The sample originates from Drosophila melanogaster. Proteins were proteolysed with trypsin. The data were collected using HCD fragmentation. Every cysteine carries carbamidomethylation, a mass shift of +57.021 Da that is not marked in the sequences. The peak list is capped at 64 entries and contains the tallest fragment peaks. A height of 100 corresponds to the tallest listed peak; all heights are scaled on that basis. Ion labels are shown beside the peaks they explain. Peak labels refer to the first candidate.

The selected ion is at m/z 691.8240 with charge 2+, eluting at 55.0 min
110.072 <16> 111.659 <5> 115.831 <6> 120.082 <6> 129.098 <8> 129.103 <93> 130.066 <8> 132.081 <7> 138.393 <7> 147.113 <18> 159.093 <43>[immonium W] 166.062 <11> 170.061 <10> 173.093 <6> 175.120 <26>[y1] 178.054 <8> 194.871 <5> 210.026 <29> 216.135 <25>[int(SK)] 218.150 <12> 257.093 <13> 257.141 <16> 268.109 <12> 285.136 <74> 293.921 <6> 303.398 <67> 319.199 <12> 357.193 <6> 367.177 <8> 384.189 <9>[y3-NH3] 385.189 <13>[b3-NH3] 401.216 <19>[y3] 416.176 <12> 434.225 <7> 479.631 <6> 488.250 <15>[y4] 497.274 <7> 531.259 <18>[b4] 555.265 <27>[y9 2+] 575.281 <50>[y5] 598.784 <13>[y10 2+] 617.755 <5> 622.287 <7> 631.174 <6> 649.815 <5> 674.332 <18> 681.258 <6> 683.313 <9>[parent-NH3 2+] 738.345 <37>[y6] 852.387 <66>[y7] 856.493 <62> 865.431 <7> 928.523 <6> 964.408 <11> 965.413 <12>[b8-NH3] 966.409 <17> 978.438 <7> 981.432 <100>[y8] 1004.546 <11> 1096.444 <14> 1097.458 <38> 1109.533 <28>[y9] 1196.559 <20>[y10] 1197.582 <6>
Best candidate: WSKENYSSPER, firm, 99%
Modified residues: none
Calculated monoisotopic mass: 1381.6262 Da
Mass error: +5.2 ppm
Share of listed intensity explained: 42%
Bonds covered: 9 of 10
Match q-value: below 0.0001
Observed mass: 1381.633 Da